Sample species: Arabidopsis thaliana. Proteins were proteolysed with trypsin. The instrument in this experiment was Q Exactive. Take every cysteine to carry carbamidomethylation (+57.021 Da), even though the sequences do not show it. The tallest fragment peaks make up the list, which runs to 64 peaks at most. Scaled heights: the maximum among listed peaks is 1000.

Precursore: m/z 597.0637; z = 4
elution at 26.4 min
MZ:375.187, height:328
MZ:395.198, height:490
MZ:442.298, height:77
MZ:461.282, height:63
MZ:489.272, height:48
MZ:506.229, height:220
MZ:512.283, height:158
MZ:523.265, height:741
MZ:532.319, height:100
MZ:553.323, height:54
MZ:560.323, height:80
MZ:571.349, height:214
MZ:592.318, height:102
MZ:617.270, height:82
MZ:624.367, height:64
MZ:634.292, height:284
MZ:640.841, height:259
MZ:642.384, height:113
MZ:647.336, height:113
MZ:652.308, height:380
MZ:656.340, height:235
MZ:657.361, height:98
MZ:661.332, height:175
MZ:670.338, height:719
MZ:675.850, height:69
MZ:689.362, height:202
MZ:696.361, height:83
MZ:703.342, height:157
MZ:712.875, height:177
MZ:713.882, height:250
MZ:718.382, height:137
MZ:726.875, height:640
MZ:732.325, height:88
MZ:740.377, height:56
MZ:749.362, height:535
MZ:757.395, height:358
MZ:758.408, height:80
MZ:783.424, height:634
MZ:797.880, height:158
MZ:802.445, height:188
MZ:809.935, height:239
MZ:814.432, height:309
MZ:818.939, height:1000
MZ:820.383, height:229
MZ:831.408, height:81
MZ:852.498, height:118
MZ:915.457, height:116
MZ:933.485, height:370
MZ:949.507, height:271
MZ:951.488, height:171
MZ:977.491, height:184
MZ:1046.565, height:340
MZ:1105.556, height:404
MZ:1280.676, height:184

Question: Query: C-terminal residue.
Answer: R (arginine).

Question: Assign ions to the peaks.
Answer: 375.19 y6++; 395.20 y3; 442.30 b4; 506.23 y4-NH3; 523.27 y4; 571.35 b5; 592.32 y10++; 624.37 b6-H2O; 634.29 y5-H2O; 640.84 y11++; 642.38 b6; 652.31 y5; 661.33 b12-H2O++; 670.34 b12++; 696.36 y12-NH3++; 726.88 b13++; 732.33 y6-NH3; 740.38 b7-NH3; 749.36 y6; 757.40 b7; 783.42 b14++; 809.94 b15-H2O++; 814.43 b8; 818.94 b15++; 820.38 y7; 915.46 y8-H2O; 933.49 y8; 949.51 a9; 977.49 b9; 1046.57 y9; 1105.56 b10; 1280.68 y11

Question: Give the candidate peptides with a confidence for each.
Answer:
  KLVTEADGYQPHLIAPEQGYR 99%

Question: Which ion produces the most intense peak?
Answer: The ion b15++ accounts for m/z 818.939: the first 15 residues (KLVTEADGYQPHLIA), charge 2+.

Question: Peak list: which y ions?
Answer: y3, y4, y5, y6, y7, y8, y9, y10 and y11.

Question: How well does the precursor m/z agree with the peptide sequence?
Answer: Calculated m/z 597.0604 implies an error of +5.5 ppm.